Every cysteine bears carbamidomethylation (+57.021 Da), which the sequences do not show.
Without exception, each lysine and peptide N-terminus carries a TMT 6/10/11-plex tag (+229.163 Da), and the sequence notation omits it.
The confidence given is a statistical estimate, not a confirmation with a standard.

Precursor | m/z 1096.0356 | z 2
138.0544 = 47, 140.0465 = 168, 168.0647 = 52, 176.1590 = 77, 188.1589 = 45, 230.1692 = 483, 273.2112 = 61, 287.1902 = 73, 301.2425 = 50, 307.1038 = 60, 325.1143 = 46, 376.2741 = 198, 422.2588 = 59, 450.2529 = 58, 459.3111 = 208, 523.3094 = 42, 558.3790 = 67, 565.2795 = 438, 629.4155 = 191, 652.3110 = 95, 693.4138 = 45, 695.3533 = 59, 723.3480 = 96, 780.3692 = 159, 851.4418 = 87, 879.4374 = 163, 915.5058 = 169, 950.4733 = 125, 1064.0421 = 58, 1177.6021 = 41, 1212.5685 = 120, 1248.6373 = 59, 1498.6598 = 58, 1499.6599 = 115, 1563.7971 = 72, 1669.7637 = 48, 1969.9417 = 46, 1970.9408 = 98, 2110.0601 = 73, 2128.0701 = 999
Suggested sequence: GYDSAGVAFDGNDAVM(ox)K (prob. 0.99)
Elemental formula: C89[13C]8H149N21[15N]2O32S
Calculated mass: 2190.0669 Da
Intensity explained: 61%
Organism: Nematostella vectensis
Observed mass: 2190.057 Da
Residues whose order the peaks leave open: F9-D10, G11-D13, A14-V15
Labelled peaks:
230.1692 tag ion
287.1902 b1
376.2741 y1
422.2588 a2
450.2529 b2
459.3111 y2-CH4SO
523.3094 y2
558.3790 y3-CH4SO
565.2795 b3
629.4155 y4-CH4SO
652.3110 b4
693.4138 y4
695.3533 a5
723.3480 b5
780.3692 b6
851.4418 a7
879.4374 b7
915.5058 y7-CH4SO
950.4733 b8
1064.0421 precursor-CH4SO^2
1177.6021 y9-CH4SO
1212.5685 b10
1248.6373 y10-CH4SO
1498.6598 b13

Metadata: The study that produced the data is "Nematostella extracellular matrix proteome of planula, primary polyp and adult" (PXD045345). Organism of origin: Nematostella vectensis. Sample conditions: material: decellularized mesoglea (extracellular matrix). Proteins were digested with trypsin. Spectra were acquired on Q Exactive.